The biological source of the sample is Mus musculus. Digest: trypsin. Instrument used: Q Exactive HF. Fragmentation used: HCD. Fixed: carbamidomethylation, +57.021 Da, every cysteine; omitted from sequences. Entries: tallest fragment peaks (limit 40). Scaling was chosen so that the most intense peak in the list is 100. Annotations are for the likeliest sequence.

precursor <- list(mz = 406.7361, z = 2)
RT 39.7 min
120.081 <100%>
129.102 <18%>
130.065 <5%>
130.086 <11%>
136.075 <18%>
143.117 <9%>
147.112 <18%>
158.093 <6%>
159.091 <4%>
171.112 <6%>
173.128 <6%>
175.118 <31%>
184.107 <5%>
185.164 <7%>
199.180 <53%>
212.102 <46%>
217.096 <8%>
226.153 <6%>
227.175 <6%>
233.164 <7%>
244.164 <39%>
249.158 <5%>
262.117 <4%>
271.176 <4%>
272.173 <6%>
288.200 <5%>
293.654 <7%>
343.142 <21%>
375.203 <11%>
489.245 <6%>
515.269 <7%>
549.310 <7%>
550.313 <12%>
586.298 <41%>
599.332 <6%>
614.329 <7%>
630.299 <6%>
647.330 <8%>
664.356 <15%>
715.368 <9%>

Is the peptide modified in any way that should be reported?
No, none.

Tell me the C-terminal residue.
Lysine (K).

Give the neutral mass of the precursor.
The m/z less the proton mass (1.00728), all multiplied by 2, is 811.458 Da.

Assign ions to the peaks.
  147.11 y1
  244.16 y2
  375.20 y3
  489.25 y4
  586.30 y5
  293.65 y5^2+
  227.18 b2
  129.10 y1-18
  130.09 y1-17
  226.15 y2-18
  199.18 a2
  343.14 internal-PNM

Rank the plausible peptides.
LLPNMPK
Estimated confidence: confident

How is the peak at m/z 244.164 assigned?
m/z: 244.164 | Ion: y2 | Description: the last 2 residues (PK), charge 1+